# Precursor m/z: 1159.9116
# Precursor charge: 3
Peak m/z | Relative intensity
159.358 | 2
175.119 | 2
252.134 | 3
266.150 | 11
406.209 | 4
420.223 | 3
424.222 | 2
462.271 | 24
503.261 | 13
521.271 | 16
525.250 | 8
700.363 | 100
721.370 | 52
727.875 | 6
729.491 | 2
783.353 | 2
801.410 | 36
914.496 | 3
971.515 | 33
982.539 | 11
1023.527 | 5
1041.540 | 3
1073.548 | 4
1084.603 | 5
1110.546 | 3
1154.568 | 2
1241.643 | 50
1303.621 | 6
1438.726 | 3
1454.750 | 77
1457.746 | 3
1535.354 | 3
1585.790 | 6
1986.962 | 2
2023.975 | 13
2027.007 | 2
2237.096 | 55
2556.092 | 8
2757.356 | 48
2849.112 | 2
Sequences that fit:
- GAMPPAPVPPGTPAPPGPATMMPDGTLGLTPPTTER - very likely, 90%
Modified residues: none
Molecular formula: C153H245N39O47S3
Theoretical neutral mass: 3476.7142 Da
Error: -0.4 ppm
Matched intensity: 89%
Source protein: Non-POU domain-containing octamer-binding protein (Nono, Q99K48)
Residues: 401-436
Neutral mass: 3476.713 Da
Order not shown by the fragments: G1-A6, P7-V8, P9-T12, P15-M21, P23-T26, P31-E35
Labelled peaks:
175.119 y1
700.363 y6
801.410 y7
914.496 y8
971.515 y9
1084.603 y10
1454.750 y14
727.875 y14++
1585.790 y15
2237.096 y22
1154.568 y23++
2757.356 y28
525.250 b6
721.370 b8
1073.548 b12
1241.643 b14
2023.975 b22
1110.546 y22-NH3++
252.134 PPG internal
266.150 PPA internal
420.223 PAPPG internal
424.222 PGTPA internal
462.271 PPAPV internal
521.271 PPGTPA internal

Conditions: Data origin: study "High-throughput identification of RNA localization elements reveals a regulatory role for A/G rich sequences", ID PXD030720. The sample is from Mus musculus. Sample details: material: RNA pull-down eluate from differentiated neuronal cell lysate; extract: desthiobiotinylated RNA affinity purification. Proteolytic enzyme: trypsin. Recorded on Q Exactive HF. The peak lists were processed by MaxQuant, which moves fragments of known charge to their 1+ m/z.